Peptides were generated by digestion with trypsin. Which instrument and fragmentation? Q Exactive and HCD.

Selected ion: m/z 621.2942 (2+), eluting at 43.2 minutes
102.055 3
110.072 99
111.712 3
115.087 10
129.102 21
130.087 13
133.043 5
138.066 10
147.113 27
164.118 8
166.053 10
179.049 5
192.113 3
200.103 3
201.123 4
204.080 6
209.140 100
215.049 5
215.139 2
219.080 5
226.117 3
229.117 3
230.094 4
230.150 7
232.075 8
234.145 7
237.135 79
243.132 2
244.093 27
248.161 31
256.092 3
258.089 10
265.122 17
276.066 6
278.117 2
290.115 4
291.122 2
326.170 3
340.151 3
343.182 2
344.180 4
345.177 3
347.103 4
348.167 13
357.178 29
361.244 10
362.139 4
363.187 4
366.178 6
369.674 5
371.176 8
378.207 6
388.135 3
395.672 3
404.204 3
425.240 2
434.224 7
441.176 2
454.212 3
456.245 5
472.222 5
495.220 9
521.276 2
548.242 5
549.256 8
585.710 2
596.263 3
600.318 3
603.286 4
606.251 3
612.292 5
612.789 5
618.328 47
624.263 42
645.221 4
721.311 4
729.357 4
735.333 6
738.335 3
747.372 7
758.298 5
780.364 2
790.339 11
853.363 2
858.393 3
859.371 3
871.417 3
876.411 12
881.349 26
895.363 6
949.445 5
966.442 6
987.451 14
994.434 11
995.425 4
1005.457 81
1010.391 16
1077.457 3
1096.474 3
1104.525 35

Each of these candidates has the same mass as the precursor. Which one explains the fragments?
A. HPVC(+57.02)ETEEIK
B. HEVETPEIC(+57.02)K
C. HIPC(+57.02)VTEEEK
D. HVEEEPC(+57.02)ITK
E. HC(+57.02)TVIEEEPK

Best fit: D

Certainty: 0.99
Ions assigned: immonium E 102.06 | immonium H 110.07 | y1-18 129.10 | y1-17 130.09 | immonium C(cam) 133.04 | y1 147.11 | internal VE-28 201.12 | a2 209.14 | internal IT 215.14 | internal VE 229.12 | internal PC(+57.02)-28 230.09 | y2-18 230.15 | b2 237.14 | y2 248.16 | internal PC(+57.02) 258.09 | b3-18 348.17 | y3 361.24 | b3 366.18 | internal PC(+57.02)I 371.18 | internal EEE 388.14 | b7^2+ 441.18 | internal PC(+57.02)IT 472.22 | b4 495.22 | y4 521.28 | b9^2+ 548.24 | y5-18 600.32 | b5-18 606.25 | prec-18^2+ 612.29 | prec-17^2+ 612.79 | y5 618.33 | b5 624.26 | b6 721.31 | y6-18 729.36 | y6 747.37 | y7 876.41 | b7 881.35 | a8 966.44 | y8-18 987.45 | b8 994.43 | y8 1005.46 | y9 1104.53